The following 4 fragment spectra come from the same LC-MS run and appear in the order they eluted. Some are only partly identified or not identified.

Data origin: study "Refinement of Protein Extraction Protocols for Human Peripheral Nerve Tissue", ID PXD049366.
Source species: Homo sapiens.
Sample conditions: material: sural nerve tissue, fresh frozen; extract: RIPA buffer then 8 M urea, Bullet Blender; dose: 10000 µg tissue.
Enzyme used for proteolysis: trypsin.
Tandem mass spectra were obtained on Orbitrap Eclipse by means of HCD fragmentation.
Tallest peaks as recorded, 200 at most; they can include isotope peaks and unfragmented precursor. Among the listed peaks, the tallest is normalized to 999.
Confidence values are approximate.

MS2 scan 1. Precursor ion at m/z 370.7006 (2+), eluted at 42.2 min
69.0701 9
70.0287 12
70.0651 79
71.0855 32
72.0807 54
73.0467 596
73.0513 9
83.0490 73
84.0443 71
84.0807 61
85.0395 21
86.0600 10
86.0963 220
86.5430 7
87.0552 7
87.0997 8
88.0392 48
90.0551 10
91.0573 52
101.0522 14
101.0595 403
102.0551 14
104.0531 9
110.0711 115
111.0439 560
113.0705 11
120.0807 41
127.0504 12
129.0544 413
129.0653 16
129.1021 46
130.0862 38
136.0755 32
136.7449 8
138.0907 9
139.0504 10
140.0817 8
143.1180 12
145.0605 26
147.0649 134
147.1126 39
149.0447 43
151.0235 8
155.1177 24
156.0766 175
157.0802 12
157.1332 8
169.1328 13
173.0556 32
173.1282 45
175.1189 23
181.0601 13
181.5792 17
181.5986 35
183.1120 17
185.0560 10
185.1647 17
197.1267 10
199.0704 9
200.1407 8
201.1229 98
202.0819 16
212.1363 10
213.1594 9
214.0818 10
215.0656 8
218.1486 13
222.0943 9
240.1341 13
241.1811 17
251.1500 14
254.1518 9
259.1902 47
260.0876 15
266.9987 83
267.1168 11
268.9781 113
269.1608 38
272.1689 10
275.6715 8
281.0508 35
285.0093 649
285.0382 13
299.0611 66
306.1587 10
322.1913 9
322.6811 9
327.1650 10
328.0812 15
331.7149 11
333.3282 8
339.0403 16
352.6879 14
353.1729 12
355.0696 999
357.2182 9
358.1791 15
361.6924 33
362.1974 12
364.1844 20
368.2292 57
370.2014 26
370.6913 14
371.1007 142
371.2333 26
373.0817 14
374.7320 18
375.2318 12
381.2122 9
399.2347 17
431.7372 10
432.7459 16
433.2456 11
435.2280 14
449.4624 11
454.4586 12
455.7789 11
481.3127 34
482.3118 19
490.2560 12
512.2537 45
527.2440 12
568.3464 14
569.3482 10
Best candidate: DGSIVIH (45%)
Interpreted peaks:
- 72.0807: V immonium
- 86.0963: L/I immonium
- 87.0997: L/I immonium M+1
- 88.0392: a1
- 110.0711: H immonium
- 145.0605: a2
- 156.0766: y1
- 157.0802: y1 M+1
- 173.0556: b2
- 251.1500: y2-H2O
- 260.0876: b3
- 269.1608: y2
- 275.6715: y5-H2O++
- 361.6924: precursor-H2O++
- 362.1974: precursor-H2O++ M+1
- 368.2292: y3
- 481.3127: y4
- 482.3118: y4 M+1
- 568.3464: y5
- 569.3482: y5 M+1

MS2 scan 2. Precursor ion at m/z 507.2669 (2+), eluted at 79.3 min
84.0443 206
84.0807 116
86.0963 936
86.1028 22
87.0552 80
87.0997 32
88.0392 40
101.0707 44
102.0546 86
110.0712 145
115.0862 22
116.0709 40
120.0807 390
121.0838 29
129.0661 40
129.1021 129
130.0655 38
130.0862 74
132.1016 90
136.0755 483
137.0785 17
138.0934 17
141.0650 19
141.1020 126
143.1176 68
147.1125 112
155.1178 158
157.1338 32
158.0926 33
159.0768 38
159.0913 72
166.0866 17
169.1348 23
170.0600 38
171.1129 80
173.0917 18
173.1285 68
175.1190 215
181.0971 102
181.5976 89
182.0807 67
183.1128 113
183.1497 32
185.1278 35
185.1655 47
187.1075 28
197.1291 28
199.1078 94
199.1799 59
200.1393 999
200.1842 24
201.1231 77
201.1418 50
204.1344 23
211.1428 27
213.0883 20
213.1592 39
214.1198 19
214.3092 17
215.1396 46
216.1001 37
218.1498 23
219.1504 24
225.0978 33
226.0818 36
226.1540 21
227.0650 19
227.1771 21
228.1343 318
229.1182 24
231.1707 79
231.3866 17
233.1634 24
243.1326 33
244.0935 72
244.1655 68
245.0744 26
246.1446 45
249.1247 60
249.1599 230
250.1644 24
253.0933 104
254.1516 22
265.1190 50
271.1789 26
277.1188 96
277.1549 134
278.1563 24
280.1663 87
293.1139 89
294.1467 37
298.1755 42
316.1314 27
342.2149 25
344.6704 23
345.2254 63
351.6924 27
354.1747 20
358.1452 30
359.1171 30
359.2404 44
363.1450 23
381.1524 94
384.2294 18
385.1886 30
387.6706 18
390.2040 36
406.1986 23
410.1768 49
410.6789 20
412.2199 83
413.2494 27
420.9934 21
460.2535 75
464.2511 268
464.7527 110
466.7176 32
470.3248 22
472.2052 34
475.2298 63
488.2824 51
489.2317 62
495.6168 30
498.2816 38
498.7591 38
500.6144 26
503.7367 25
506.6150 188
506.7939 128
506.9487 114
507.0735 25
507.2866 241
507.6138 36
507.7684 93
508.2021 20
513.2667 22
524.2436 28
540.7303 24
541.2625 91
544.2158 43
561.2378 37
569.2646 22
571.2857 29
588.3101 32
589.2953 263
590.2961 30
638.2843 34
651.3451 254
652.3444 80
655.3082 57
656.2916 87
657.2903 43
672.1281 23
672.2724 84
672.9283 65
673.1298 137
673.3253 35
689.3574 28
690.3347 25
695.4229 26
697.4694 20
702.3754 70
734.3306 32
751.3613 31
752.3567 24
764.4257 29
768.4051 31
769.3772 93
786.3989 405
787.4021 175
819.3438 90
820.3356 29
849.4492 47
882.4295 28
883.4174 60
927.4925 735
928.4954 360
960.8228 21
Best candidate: NIPTVNENL (60%)
Interpreted peaks:
- 84.0443: E-H2O immonium
- 86.0963: L/I immonium
- 87.0552: a1
- 87.0997: L/I immonium M+1
- 102.0546: E immonium
- 132.1016: y1
- 200.1393: a2
- 201.1418: a2 M+1
- 228.1343: b2
- 229.1182: y2-NH3
- 246.1446: y2
- 280.1663: int. PTV-H2O
- 298.1755: int. PTV
- 412.2199: int. PTVN
- 472.2052: y4-NH3
- 489.2317: y4
- 498.7591: precursor-NH3++
- 541.2625: int. PTVNE
- 655.3082: int. PTVNEN
- 751.3613: b7-NH3
- 769.3772: y7-NH3
- 786.3989: y7
- 787.4021: y7 M+1
- 882.4295: b8

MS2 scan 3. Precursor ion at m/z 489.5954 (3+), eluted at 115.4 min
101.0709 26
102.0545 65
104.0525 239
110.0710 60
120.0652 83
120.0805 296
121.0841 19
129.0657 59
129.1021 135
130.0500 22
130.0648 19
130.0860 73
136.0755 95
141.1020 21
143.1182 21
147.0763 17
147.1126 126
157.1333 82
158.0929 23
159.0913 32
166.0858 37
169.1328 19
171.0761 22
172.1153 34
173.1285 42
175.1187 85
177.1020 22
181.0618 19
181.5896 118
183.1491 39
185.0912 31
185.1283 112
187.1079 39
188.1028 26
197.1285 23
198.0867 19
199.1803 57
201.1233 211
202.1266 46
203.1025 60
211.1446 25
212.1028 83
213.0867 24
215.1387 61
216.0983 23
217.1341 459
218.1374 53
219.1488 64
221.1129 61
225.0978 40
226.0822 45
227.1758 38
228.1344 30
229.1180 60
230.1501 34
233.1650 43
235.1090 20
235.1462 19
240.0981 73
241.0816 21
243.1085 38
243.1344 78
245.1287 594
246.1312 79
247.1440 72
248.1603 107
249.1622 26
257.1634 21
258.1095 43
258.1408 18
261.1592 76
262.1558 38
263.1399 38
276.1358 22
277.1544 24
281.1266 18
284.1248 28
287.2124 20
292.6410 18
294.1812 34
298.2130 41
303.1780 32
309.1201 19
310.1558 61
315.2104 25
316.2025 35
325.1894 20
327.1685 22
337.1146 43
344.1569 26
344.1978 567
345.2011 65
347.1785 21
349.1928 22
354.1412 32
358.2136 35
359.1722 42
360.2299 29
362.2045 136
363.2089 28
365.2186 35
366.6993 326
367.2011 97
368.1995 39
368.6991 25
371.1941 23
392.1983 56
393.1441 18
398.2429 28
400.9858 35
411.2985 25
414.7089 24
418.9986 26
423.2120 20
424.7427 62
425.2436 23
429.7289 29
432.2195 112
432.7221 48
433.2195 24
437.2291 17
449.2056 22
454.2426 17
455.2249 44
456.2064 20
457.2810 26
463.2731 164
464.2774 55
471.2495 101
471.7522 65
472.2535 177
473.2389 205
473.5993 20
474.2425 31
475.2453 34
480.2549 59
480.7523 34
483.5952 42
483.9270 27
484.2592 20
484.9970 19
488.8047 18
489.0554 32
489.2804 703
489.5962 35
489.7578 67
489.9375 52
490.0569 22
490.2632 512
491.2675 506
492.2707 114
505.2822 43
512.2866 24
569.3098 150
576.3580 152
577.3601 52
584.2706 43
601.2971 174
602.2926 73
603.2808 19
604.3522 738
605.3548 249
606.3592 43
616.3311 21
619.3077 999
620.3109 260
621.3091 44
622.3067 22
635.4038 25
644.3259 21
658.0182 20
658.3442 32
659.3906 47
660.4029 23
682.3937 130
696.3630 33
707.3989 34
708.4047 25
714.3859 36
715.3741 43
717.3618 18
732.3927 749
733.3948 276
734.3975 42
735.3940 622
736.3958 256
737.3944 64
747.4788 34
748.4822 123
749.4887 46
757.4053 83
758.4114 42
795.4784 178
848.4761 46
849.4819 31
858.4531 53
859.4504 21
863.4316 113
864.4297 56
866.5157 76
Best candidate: PFVFLMIEQNTK (99%)
Intensity explained: 63%; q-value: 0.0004; Organism: Homo sapiens
Interpreted peaks:
- 101.0709: Q immonium
- 102.0545: E immonium
- 104.0525: M immonium
- 120.0805: F immonium
- 121.0841: F immonium M+1
- 129.1021: y1-H2O
- 130.0860: y1-NH3
- 147.1126: y1
- 188.1028: int. NT-CO
- 198.0867: int. NT-H2O
- 215.1387: int. IE-CO
- 216.0983: int. NT
- 217.1341: a2
- 218.1374: a2 M+1
- 219.1488: int. FV-CO
- 230.1501: y2-H2O
- 233.1650: int. FL-CO
- 240.0981: int. EQ-H2O
- 243.1085: int. QN
- 243.1344: int. IE
- 245.1287: b2
- 246.1312: b2 M+1
- 247.1440: int. FV
- 248.1603: y2
- 249.1622: y2 M+1
- 258.1095: int. EQ
- 261.1592: int. FL
- 310.1558: y5++
- 316.2025: a3
- 344.1569: int. QNT
- 344.1978: b3
- 345.2011: b3 M+1
- 360.2299: int. VFL
- 362.2045: y3
- 363.2089: y3 M+1
- 366.6993: y6++
- 367.2011: y6++ M+1
- 371.1941: int. IEQ
- 392.1983: int. FLM
- 423.2120: y7-H2O++
- 432.2195: y7++
- 432.7221: y7++ M+1
- 433.2195: y7++ M+2
- 472.2535: y4-H2O
- 473.2389: y4-NH3
- 474.2425: y4-NH3 M+1
- 480.2549: y8-NH3++
- 480.7523: y8-NH3++ M+1
- 483.5952: precursor-H2O+++
- 483.9270: precursor-H2O+++ M+1
- 484.2592: precursor-H2O+++ M+2
- 489.5962: precursor+++
- 491.2675: int. VFLM
- 492.2707: int. VFLM M+1
- 505.2822: int. FLMI
- 576.3580: a5
- 577.3601: a5 M+1
- 601.2971: y5-H2O
- 604.3522: b5
- 605.3548: b5 M+1
- 606.3592: b5 M+2
- 619.3077: y5
- 620.3109: y5 M+1
- 621.3091: y5 M+2
- 622.3067: y5 M+3
- 707.3989: a6
- 708.4047: a6 M+1
- 714.3859: y6-H2O
- 732.3927: y6
- 733.3948: y6 M+1
- 734.3975: y6 M+2
- 735.3940: b6
- 736.3958: b6 M+1
- 737.3944: b6 M+2
- 848.4761: b7
- 849.4819: b7 M+1
- 863.4316: y7
- 864.4297: y7 M+1

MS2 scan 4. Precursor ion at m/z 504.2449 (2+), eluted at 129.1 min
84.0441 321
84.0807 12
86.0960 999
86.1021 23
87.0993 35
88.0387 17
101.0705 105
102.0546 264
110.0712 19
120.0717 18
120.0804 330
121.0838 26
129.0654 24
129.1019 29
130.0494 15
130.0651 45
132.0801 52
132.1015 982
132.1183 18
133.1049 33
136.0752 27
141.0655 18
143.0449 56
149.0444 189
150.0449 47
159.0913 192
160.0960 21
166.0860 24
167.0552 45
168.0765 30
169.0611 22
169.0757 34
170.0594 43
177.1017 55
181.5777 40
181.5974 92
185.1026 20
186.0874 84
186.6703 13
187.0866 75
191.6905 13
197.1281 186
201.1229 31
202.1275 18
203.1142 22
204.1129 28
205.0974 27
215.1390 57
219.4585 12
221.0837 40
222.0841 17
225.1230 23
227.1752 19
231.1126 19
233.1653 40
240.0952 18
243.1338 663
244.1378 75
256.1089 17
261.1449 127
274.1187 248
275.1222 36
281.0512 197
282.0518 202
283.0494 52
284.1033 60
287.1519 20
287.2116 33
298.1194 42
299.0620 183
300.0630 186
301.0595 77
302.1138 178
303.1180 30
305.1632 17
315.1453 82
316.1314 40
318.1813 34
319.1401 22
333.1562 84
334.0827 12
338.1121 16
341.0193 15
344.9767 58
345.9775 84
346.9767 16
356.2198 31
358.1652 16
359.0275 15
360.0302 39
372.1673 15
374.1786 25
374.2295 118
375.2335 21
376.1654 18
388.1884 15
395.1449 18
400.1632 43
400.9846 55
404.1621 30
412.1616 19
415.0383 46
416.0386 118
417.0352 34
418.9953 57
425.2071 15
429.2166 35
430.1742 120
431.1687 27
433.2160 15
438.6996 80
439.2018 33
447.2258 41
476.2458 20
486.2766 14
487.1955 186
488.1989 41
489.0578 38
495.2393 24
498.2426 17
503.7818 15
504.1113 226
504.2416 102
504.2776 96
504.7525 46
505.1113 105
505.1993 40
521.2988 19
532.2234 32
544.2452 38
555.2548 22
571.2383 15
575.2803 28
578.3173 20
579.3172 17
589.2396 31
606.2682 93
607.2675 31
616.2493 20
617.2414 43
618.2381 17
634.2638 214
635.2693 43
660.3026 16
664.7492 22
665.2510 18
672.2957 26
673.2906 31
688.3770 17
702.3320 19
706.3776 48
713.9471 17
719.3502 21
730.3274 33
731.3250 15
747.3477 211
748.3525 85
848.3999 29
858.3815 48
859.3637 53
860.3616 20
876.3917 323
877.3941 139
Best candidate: DWQGFLEL (99%)
Intensity explained: 61%; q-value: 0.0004; Organism: Homo sapiens
Interpreted peaks:
- 84.0441: E-H2O immonium
- 86.0960: L/I immonium
- 87.0993: L/I immonium M+1
- 88.0387: a1
- 101.0705: Q immonium
- 102.0546: E immonium
- 120.0804: F immonium
- 121.0838: F immonium M+1
- 132.1015: y1
- 133.1049: y1 M+1
- 159.0913: W immonium
- 160.0960: W immonium M+1
- 177.1017: int. GF-CO
- 186.0874: int. QG
- 205.0974: int. GF
- 243.1338: y2-H2O
- 244.1378: y2-H2O M+1
- 261.1449: y2
- 274.1187: a2
- 275.1222: a2 M+1
- 284.1033: b2-H2O
- 287.1519: int. WQ-CO
- 302.1138: b2
- 303.1180: b2 M+1
- 315.1453: int. WQ
- 318.1813: int. GFL
- 333.1562: int. QGF
- 356.2198: y3-H2O
- 372.1673: int. WQG
- 374.2295: y3
- 375.2335: y3 M+1
- 412.1616: b3-H2O
- 430.1742: b3
- 447.2258: int. GFLE
- 487.1955: b4
- 488.1989: b4 M+1
- 495.2393: precursor-H2O++
- 521.2988: y4
- 578.3173: y5
- 606.2682: a5
- 607.2675: a5 M+1
- 616.2493: b5-H2O
- 617.2414: b5-NH3
- 634.2638: b5
- 635.2693: b5 M+1
- 706.3776: y6
- 719.3502: a6
- 730.3274: b6-NH3
- 731.3250: b6-NH3 M+1
- 747.3477: b6
- 748.3525: b6 M+1
- 848.3999: a7
- 858.3815: b7-H2O
- 859.3637: b7-NH3
- 860.3616: b7-NH3 M+1
- 876.3917: b7
- 877.3941: b7 M+1